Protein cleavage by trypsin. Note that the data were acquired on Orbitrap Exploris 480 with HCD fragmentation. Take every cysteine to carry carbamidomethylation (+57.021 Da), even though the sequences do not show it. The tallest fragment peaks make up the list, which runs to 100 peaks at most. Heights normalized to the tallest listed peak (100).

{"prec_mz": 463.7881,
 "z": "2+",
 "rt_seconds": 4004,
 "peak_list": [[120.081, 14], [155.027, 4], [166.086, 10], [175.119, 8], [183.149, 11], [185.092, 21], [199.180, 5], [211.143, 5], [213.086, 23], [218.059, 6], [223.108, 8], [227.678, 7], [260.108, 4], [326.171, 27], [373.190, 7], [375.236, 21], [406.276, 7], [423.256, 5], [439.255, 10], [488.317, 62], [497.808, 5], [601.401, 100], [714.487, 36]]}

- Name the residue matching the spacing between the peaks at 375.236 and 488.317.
  The step is 113.081; leucine or isoleucine (L/I) has residue mass 113.084 and matches it.

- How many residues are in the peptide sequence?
  8 residues long.

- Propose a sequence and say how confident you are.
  {"DPLILLSR": "confident"}

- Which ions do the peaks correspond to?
  m/z 175.12: y1
m/z 183.15: int(PL-CO)
m/z 185.09: a2
m/z 211.14: int(PL)
m/z 213.09: b2
m/z 326.17: b3
m/z 375.24: y3
m/z 406.28: y7^2
m/z 439.26: b4
m/z 488.32: y4
m/z 601.40: y5
m/z 714.49: y6

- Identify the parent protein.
  Protein O-glucosyltransferase 1 (POGLUT1, Q8NBL1), residues 219 to 226.

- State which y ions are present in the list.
  y1, y3, y4, y5, y6 and y7.

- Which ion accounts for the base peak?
  m/z 601.401, ion y5, the last 5 residues (ILLSR), charge 1+.

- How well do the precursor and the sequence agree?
  The theoretical m/z is 463.7871, which gives an error of +2.1 ppm.